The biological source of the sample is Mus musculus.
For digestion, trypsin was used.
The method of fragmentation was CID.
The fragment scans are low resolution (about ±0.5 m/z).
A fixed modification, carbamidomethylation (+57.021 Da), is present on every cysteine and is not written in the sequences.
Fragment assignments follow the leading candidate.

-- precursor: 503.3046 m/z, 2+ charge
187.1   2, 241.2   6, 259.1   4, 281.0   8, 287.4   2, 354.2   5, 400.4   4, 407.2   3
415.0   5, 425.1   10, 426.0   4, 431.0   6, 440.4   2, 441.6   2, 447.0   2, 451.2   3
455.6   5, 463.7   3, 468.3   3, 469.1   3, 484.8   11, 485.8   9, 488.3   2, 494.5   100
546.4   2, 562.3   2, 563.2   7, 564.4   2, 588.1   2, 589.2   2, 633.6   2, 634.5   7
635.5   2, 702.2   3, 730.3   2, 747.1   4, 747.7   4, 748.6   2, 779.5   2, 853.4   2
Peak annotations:
494.5 → precursor-H2O^2
425.1 → b4-H2O
634.5 → y5
241.2 → b2-H2O
354.2 → b3-H2O
400.4 → y3
259.1 → b2
426.0 → b4-H2O isotope
747.7 → y6
635.5 → y5 isotope
287.4 → y2
853.4 → b7
748.6 → y6 isotope
Likeliest peptide: EELAYLK[Label:13C(6)]K[Label:13C(6)] (confidence 0.99)
Error: +0.1 ppm | Explained intensity: 61% | Bond coverage: 5 of 7 | Residues the ladder does not order: A4-Y5